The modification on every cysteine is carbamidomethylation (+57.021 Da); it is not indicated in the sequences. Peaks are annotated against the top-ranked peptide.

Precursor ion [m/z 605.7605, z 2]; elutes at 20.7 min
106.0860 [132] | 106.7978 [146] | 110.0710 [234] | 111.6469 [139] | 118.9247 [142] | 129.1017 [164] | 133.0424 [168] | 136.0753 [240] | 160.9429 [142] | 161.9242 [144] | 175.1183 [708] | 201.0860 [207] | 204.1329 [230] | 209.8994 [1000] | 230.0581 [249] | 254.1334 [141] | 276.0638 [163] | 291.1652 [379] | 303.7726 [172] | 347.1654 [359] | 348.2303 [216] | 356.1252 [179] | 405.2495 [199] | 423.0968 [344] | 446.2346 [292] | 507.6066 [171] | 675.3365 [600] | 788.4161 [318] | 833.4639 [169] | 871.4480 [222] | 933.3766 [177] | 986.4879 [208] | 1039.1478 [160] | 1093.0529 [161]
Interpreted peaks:
y1 175.1183
y6 675.3365
y3 347.1654
b3 423.0968
y7 788.4161
y4 446.2346
y9-CH4SO 986.4879
a1 133.0424
b2 276.0638
ID: CDM[Oxidation]LTQVGDR
Reliability: almost certain, 99%
Formula: C46H79N15O19S2; Theoretical neutral mass: 1209.5118 Da; Share of listed intensity explained: 36%; Bonds covered: 6 of 9; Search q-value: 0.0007; Measured neutral mass: 1209.506 Da; Specificity: one end was not made by the enzyme; Order not shown by the fragments: C1-D2, T5-Q6, G8-D9

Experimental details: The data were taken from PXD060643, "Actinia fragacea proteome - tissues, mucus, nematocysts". Taxonomy: Actinia fragacea. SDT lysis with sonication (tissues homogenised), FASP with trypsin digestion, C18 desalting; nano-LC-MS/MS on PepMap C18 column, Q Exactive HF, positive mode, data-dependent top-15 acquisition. Sample details: extract: SDT buffer protein extract, trypsin digest. The protease here was trypsin. The instrument used was Q Exactive HF.